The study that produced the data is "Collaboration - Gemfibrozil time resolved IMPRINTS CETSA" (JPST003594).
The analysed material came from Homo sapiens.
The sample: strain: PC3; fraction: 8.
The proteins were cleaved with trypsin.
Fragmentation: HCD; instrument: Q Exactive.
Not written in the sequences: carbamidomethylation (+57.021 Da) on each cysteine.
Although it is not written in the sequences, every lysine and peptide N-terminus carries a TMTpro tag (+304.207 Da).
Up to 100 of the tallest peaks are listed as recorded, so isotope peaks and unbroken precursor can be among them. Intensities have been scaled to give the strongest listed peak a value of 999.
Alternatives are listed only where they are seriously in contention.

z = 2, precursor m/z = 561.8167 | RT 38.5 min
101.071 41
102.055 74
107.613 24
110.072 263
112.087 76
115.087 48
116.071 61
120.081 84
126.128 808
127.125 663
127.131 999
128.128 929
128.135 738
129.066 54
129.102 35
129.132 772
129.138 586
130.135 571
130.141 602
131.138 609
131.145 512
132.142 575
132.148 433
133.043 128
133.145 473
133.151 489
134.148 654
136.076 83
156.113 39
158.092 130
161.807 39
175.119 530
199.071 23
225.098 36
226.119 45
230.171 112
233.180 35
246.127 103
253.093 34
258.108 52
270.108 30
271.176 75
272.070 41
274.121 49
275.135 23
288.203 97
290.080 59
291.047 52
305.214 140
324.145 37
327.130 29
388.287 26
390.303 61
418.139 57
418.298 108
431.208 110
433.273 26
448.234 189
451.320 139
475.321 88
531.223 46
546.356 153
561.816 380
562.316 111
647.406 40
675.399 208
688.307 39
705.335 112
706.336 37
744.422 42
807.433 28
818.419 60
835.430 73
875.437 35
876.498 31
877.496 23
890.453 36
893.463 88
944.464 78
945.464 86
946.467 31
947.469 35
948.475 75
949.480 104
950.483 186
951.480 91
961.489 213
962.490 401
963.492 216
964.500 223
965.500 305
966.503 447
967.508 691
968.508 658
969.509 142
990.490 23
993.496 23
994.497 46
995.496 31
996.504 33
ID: LGAECLR (0.99)
Formula: C41[13C]7H84N12[15N]2O14S
Calculated monoisotopic mass: 1121.6188 Da
Error: +0.1 ppm
Share of listed intensity explained: 69%
Bond coverage: 6 of 6
Species: Homo sapiens
Specificity: one end was not made by the enzyme
Residues whose order the peaks leave open: none
What each peak is: 175.119 -> y1 | 288.203 -> y2 | 448.234 -> y3 | 705.335 -> y6 | 418.298 -> b1 | 475.321 -> b2 | 546.356 -> b3 | 675.399 -> b4 | 835.430 -> b5 | 158.092 -> y1-NH3 | 271.176 -> y2-NH3 | 431.208 -> y3-NH3 | 688.307 -> y6-NH3 | 390.303 -> a1 | 647.406 -> a4 | 807.433 -> a5 | 561.816 -> prec++ | 258.108 -> GAE internal | 418.139 -> GAEC internal | 102.055 -> immonium E | 112.087 -> immonium R-NH3 | 133.043 -> immonium C(cam) | 305.214 -> cleaved tag | 126.128 -> tag reporter | 127.125 -> tag reporter | 127.131 -> tag reporter | 128.128 -> tag reporter | 128.135 -> tag reporter | 129.132 -> tag reporter | 129.138 -> tag reporter | 130.135 -> tag reporter | 130.141 -> tag reporter | 131.138 -> tag reporter | 131.145 -> tag reporter | 132.142 -> tag reporter | 132.148 -> tag reporter | 133.145 -> tag reporter | 133.151 -> tag reporter | 134.148 -> tag reporter | 562.316 -> prec++ M+1 | 706.336 -> y6 M+1